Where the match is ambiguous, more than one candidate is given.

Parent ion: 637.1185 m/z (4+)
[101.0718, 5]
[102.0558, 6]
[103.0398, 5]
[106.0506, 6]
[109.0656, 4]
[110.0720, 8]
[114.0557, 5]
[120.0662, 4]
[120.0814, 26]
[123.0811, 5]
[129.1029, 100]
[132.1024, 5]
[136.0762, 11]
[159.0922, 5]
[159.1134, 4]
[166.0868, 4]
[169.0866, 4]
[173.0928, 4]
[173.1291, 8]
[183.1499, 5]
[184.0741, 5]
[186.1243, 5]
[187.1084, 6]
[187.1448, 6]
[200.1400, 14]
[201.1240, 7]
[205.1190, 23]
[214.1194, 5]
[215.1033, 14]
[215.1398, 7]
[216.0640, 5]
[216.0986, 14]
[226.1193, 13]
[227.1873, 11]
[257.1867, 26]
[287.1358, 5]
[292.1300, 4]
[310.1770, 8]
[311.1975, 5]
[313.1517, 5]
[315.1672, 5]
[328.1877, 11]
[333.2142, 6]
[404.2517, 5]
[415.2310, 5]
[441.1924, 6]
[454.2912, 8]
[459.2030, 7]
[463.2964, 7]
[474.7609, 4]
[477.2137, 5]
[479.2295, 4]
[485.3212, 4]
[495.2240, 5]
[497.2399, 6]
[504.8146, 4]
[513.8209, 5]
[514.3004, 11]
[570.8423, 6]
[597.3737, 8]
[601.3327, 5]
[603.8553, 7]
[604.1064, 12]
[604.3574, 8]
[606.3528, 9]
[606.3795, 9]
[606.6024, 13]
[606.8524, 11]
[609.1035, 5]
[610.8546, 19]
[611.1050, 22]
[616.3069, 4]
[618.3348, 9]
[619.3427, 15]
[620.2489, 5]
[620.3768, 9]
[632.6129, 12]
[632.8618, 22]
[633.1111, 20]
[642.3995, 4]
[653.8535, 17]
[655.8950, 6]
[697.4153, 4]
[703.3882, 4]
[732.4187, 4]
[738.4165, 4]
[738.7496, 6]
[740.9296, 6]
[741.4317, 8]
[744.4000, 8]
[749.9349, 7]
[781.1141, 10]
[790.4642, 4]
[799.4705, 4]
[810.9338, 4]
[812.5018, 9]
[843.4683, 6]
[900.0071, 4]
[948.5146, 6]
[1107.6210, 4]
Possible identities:
1. [Acetyl]-ATLLRSKLTNVATSVSNKSQAKVS: firm
Modified residues: acetylation on the N-terminus
Elemental formula: C108H193N33O37
Calculated mass: 2544.4235 Da
Matched intensity: 41%
Bond coverage: 18 of 23
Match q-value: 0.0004
Species: Mus musculus
Precursor neutral mass: 2544.445 Da
Ions assigned:
205.1190 → y2
632.8618 → precursor-NH3(4+)
633.1111 → precursor-NH3(4+) iso1
653.8535 → y13(2+)
619.3427 → y6
215.1033 → b2
632.6129 → precursor-H2O(4+)
328.1877 → b3
514.3004 → y5-H2O
781.1141 → b22(3+)
618.3348 → y12(2+)
620.3768 → b11(2+)
812.5018 → b7
454.2912 → b8-H2O(2+)
741.4317 → b14-H2O(2+) iso1
597.3737 → b5
310.1770 → y6(2+)
463.2964 → b8(2+)
749.9349 → b14(2+)
655.8950 → b12(2+)
843.4683 → y8-H2O
738.7496 → b21(3+) iso1
187.1084 → a2
740.9296 → b14-H2O(2+)
948.5146 → y9
570.8423 → b10(2+)
333.2142 → y3
106.0506 → y1
415.2310 → int(KSQA)
513.8209 → b9(2+)
601.3327 → y6-H2O
101.0718 → immonium Q
315.1672 → int(TNV)
287.1358 → int(SQA)
114.0557 → b1
404.2517 → y4
703.3882 → y14(2+)
810.9338 → y16(2+)
504.8146 → b9-H2O(2+)
790.4642 → b15-H2O(2+)
697.4153 → b13-H2O(2+)
799.4705 → b15(2+)
900.0071 → b17(2+)
738.4165 → b21(3+)
474.7609 → y9(2+)
485.3212 → int(LRSK)

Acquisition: Organism: Mus musculus. Conditions of this sample: material: brain; strain: C57BL/KS; genotype: Lepr db/+; health: lean control; time: age 15 weeks. No protease was used to prepare these peptides. The fragments were produced by HCD.